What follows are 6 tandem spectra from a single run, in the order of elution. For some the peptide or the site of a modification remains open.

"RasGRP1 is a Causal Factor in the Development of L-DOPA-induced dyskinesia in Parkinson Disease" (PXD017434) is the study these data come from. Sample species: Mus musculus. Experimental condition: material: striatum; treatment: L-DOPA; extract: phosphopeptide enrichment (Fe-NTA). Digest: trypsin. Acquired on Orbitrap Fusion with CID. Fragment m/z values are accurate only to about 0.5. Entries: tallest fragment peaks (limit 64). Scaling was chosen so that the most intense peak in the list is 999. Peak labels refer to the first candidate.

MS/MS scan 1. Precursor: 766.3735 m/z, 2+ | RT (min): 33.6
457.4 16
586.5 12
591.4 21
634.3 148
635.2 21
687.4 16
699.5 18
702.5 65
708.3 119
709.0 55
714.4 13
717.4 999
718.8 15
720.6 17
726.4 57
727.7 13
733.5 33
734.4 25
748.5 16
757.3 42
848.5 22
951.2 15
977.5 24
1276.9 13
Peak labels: 457.4 = b3-H3PO4, 586.5 = b4-H3PO4, 591.4 = y3, 702.5 = y4-H2O, 714.4 = b6-H3PO4, 717.4 = precursor-H3PO4(2+), 757.3 = precursor-H2O(2+), 848.5 = y6, 977.5 = y7
Peptide: [TMT6plex]-ASS[Phospho]EGAEQSK[TMT6plex]
Chance of being right: 0.50
Also possible: [TMT6plex]-AS[Phospho]SEGAEQSK[TMT6plex] (0.35)
Same sequence; the site is what is uncertain.

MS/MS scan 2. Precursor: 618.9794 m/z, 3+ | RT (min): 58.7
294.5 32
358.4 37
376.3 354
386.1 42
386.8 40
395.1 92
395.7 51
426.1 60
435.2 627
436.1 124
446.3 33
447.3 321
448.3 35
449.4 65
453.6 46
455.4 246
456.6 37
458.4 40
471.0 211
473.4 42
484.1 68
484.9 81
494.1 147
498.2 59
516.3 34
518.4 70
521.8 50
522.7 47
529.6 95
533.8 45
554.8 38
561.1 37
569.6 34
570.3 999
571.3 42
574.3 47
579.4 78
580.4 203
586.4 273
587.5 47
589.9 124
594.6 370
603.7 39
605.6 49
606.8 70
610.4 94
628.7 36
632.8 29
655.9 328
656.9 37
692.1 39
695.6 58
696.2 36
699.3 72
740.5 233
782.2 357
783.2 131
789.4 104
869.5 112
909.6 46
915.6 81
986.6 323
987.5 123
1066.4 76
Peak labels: 376.3 = y1, 435.2 = y6(2+), 447.3 = y2, 448.3 = y2+i, 458.4 = b7(2+), 471.0 = y7(2+), 484.9 = b8-H2O(2+), 494.1 = b8(2+), 518.4 = y3, 586.4 = precursor-H3PO4(3+), 610.4 = b4-H2O, 655.9 = b12-H3PO4(2+), 740.5 = b13(2+), 869.5 = y6, 915.6 = b7, 986.6 = b8, 987.5 = b8+i
Peptide: [TMT6plex]-ETPAASEAPS[Phospho]SAAK[TMT6plex]
Chance of being right: 0.50
Also possible: [TMT6plex]-ETPAASEAPSS[Phospho]AAK[TMT6plex] (0.45)
Same sequence; the site is what is uncertain.

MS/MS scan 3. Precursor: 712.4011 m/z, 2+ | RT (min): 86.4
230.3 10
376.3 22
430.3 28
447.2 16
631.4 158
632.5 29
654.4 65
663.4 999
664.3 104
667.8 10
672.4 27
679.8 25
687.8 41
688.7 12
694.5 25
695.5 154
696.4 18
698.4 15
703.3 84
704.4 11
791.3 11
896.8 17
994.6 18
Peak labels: 376.3 = y1, 631.4 = y4, 632.5 = y4+i, 663.4 = precursor-H3PO4(2+), 695.5 = b5-H3PO4, 696.4 = b5-H3PO4+i, 703.3 = precursor-H2O(2+)
Peptide: [TMT6plex]-LSPVS[Phospho]PSAK[TMT6plex]
Chance of being right: 0.95

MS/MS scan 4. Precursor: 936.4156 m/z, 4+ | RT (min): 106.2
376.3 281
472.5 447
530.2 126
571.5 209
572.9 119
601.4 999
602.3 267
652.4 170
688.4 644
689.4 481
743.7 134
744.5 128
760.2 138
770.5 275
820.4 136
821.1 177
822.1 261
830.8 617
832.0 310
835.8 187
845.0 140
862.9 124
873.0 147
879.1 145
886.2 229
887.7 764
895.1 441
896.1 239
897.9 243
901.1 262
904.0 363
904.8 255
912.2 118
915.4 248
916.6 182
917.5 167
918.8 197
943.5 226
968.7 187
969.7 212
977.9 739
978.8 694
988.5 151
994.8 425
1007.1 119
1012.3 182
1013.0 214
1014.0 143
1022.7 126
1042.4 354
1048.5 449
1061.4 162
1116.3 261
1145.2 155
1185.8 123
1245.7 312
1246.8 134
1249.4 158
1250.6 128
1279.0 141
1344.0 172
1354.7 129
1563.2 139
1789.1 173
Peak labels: 376.3 = y1, 472.5 = y7(2+) or b2, 571.5 = b3, 601.4 = y3, 602.3 = y3+i, 688.4 = y4, 886.2 = b15-H2O(2+) or y14(2+), 895.1 = b15(2+), 912.2 = precursor-H3PO4(4+), 943.5 = y7, 977.9 = y16(2+), 988.5 = b8, 1042.4 = y17(2+), 1245.7 = b10, 1246.8 = b10+i, 1249.4 = y21(2+), 1279.0 = b22(2+)
Peptide: [TMT6plex]-ELVGDTGSQEGDNEQPSGS[Phospho]ETEEDPSASPQK[TMT6plex]
Chance of being right: 0.40
Also possible: [TMT6plex]-ELVGDTGSQEGDNEQPS[Phospho]GSETEEDPSASPQK[TMT6plex] (0.25); [TMT6plex]-ELVGDTGSQEGDNEQPSGSET[Phospho]EEDPSASPQK[TMT6plex] (0.20); [TMT6plex]-ELVGDTGSQEGDNEQPSGSETEEDPS[Phospho]ASPQK[TMT6plex] (0.10)
Same sequence; the site is what is uncertain.

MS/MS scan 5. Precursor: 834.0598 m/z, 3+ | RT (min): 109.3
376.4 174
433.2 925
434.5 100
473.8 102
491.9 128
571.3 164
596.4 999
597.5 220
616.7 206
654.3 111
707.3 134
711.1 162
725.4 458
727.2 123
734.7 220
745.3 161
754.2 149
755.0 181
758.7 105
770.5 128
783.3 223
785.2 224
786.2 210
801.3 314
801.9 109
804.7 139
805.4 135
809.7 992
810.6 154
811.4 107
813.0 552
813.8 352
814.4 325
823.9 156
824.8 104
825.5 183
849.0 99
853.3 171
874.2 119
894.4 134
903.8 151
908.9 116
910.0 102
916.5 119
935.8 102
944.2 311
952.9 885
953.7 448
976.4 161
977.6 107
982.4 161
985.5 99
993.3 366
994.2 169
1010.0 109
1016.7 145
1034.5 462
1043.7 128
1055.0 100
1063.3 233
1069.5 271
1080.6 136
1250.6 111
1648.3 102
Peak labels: 376.4 = y1, 433.2 = y2, 491.9 = y6(2+) or b8-H3PO4(2+), 571.3 = b4-H3PO4, 596.4 = y3, 597.5 = y3+i, 707.3 = y4-H2O or b11-H2O(2+), 711.1 = y10(2+) or b12-H3PO4(2+), 725.4 = y4, 754.2 = y11(2+), 801.3 = precursor-H3PO4(3+), 853.3 = y5, 903.8 = b15-H3PO4(2+), 916.5 = y14(2+), 944.2 = b15-H2O(2+), 952.9 = b15(2+), 976.4 = b7-NH3, 977.6 = b7-NH3+i, 982.4 = y6 or b8-H3PO4, 985.5 = b16-H3PO4(2+), 993.3 = b7, 994.2 = b7+i, 1034.5 = b16(2+), 1063.3 = b17(2+) or b8-NH3, 1069.5 = y7, 1080.6 = b8, 1250.6 = b10-H2O
Peptide: [TMT6plex]-GS[Phospho]SQPNLSTSYSEQEYGK[TMT6plex]
Chance of being right: 0.45
Also possible: [TMT6plex]-GSS[Phospho]QPNLSTSYSEQEYGK[TMT6plex] (0.45)
Same sequence; the site is what is uncertain.

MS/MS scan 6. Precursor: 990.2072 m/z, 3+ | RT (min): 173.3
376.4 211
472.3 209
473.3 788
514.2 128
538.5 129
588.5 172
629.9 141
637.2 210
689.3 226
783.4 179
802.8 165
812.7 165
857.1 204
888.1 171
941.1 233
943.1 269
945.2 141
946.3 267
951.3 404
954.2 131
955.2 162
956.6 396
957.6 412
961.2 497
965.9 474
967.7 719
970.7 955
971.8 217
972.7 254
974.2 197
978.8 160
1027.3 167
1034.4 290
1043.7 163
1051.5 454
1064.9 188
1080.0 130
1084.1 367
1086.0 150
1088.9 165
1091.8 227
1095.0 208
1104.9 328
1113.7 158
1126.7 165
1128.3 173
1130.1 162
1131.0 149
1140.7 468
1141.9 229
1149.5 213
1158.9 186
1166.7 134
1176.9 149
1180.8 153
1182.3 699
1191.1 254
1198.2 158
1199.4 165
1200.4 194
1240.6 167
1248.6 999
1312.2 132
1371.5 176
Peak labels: 376.4 = y1, 473.3 = y2, 588.5 = y3, 689.3 = y4, 941.1 = y14(2+), 956.6 = y15-H3PO4(2+), 957.6 = precursor-H3PO4(3+), 961.2 = b13-H2O(2+), 1034.4 = b14(2+), 1084.1 = b15(2+), 1091.8 = b16-H3PO4(2+), 1140.7 = b16(2+), 1141.9 = y18(2+) or b17-H3PO4(2+), 1182.3 = b17-H2O(2+), 1191.1 = b17(2+), 1248.6 = b18(2+) or b19-H3PO4(2+)
Peptide: [TMT6plex]-K[TMT6plex]VSVSES[Phospho]NVLLDEEVLTDPK[TMT6plex]
Chance of being right: 0.60
Also possible: [TMT6plex]-K[TMT6plex]VSVS[Phospho]ESNVLLDEEVLTDPK[TMT6plex] (0.20); [TMT6plex]-K[TMT6plex]VS[Phospho]VSESNVLLDEEVLTDPK[TMT6plex] (0.15)
Same sequence; the site is what is uncertain.